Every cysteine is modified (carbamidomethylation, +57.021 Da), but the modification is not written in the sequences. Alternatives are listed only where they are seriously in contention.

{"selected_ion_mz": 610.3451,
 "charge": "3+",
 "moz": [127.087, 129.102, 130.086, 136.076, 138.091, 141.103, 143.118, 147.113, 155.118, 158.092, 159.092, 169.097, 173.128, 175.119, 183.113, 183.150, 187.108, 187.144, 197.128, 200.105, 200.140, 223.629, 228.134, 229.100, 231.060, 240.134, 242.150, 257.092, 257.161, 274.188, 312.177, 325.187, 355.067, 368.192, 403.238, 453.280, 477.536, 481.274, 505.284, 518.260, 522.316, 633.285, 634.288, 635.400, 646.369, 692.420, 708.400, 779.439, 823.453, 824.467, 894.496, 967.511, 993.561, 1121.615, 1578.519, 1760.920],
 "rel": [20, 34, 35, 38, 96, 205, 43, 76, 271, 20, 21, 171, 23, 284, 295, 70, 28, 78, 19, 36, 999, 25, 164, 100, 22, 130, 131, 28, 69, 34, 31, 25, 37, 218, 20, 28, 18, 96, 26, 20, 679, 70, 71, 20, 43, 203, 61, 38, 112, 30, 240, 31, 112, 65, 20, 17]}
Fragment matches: int PA-28 141.10; y1-17 158.09; int PA 169.10; y1 175.12; a2 200.14; b2 228.13; int PAA 240.13; int QL 242.15; y2 312.18; b3 325.19; int PAAQ 368.19; int PAAQL 481.27; y4-17 505.28; y4 522.32; y5 635.40; y6 692.42; b7 708.40; y7 823.45; y8 894.50; y9 993.56; y10 1121.62
Peptide matches:
  NLPAAQLQVAMGIPLHR (99%)
PTMs: none | Chemical formula: C81H137N25O21S | Precursor mass error: -0.4 ppm | Share of listed intensity explained: 68% | Bond coverage: 11 of 16 | From protein: Biotin carboxylase (SMACR_09567, A0A8S8ZG96) | Observed mass: 1828.013 Da | Cleavage: one end was not made by the enzyme | Residues whose order the peaks leave open: N1-L2, A4-L7, P14-L15

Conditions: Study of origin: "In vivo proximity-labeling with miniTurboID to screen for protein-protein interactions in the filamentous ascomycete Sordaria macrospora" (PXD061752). Derived from Sordaria macrospora. Proximity labeling (BioID) with a smaller miniTurboID biotin ligase was tested in the filamentous fungus Sordaria macrospora, using the STRIPAK interactor SCI1 as bait. Strains expressing SCI1-TurboID, SCI1-miniTurboID (complementing a sci1 deletion) or free TurboID (control) were grown in three biological replicates, and biotinylated proteins were enriched and identified by label-free LC-MS. The sample: material: mycelium, biotin affinity-enriched proteins; medium: Biomalt maize medium. Proteolytic enzyme: trypsin. Measured on Q Exactive HF. Charge deconvolution was applied to those fragments whose charge was readable.